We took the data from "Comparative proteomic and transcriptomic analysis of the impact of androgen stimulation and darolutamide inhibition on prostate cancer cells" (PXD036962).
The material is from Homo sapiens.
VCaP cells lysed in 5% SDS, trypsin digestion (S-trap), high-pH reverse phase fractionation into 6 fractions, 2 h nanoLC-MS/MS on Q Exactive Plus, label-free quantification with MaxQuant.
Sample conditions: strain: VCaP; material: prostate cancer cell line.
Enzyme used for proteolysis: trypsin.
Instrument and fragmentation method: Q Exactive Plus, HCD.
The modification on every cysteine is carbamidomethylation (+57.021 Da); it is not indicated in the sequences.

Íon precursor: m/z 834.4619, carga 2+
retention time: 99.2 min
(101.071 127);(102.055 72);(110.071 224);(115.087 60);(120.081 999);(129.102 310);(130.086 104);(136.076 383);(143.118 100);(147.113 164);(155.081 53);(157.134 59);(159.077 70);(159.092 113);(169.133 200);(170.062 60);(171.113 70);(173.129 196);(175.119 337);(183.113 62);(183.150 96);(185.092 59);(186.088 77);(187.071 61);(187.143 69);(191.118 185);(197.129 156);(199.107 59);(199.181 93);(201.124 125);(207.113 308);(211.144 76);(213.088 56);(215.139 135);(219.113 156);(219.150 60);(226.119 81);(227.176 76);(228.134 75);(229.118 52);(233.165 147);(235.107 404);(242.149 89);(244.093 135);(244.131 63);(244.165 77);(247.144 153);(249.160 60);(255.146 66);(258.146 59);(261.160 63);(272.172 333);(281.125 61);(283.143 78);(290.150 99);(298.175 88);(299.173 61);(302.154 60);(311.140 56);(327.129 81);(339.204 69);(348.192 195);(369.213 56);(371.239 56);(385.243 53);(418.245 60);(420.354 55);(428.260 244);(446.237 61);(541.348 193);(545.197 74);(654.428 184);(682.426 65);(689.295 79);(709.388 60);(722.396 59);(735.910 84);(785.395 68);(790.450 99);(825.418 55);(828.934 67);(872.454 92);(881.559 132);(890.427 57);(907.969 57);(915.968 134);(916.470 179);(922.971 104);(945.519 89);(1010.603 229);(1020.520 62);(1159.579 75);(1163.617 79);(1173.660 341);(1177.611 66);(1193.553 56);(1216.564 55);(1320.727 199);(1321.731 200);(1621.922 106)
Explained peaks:
175.119	y1 +R
272.172	y2 +P
371.239	y3 +V
428.260	y4 +G
541.348	y5 +L
654.428	y6 +L
881.559	y8 +NL
1010.603	y9 +E
1173.660	y10 +Y
1320.727	y11 +F
235.107	b2 +SF
348.192	b3 +I
255.146	y2-NH3
207.113	a2
102.055	imm. E
120.081	imm. F
136.076	imm. Y
1321.731	y11 13C
Rank 1: SFIFYENLLLGVPR (very high)
Molecular formula: C81H122N18O20 | Calculated monoisotopic mass: 1666.9083 Da | Intensity explained: 40% | Backbone bonds with an ion: 11 of 13 | Protein's organism: Homo sapiens | Neutral mass: 1666.909 Da